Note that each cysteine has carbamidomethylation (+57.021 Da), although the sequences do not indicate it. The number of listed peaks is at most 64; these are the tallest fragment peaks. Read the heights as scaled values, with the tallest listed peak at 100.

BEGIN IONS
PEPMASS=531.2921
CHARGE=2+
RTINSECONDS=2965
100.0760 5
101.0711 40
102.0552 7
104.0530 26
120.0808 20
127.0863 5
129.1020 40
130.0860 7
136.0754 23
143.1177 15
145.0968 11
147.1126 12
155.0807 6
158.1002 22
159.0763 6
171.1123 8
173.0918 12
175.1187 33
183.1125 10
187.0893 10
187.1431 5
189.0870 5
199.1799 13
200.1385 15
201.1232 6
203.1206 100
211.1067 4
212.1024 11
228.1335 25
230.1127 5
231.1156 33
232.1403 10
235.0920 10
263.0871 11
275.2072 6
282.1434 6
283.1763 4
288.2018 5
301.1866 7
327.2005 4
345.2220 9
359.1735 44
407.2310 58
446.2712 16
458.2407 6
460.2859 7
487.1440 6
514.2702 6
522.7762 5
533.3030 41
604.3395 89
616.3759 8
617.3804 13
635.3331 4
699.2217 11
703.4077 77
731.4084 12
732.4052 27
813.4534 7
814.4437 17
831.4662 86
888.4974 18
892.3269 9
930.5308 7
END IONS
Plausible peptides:
#1 MVQVASTLGR (firm, 99%)
Theoretical neutral mass: 1060.5699 Da | Error: -0.3 ppm | Bond coverage: 9 of 9 | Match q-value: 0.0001 | Protein: Protein kinase domain-containing protein (AXG93_4831s1110, A0A176WAA8) | Measured neutral mass: 1060.570 Da
Identified fragments: 101.0711 Q immonium | 104.0530 M immonium | 143.1177 internal VA-CO | 159.0763 internal AS | 171.1123 internal VA | 175.1187 y1 | 189.0870 internal ST | 200.1385 internal VQ-CO | 203.1206 a2 | 228.1335 internal VQ | 231.1156 b2 | 232.1403 y2 | 327.2005 internal VQV | 345.2220 y3 | 359.1735 b3 | 407.2310 y8-H2O++ | 446.2712 y4 | 458.2407 b4 | 522.7762 precursor-NH3++ | 533.3030 y5 | 604.3395 y6 | 703.4077 y7 | 813.4534 y8-H2O | 814.4437 y8-NH3 | 831.4662 y8 | 930.5308 y9

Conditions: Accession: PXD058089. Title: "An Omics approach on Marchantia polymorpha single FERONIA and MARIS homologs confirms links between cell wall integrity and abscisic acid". Derived from Marchantia polymorpha. Experimental condition: run type: fraction series; material: thallus with rhizoids; pooled conditions: Tak-1, Tak-2, Mpfer-1, Mpmri-1; extract: strong cation exchange fractionation; fraction: SCX fraction 7. The protease used was trypsin. Mass spectrometer Q Exactive Plus, fragmentation HCD.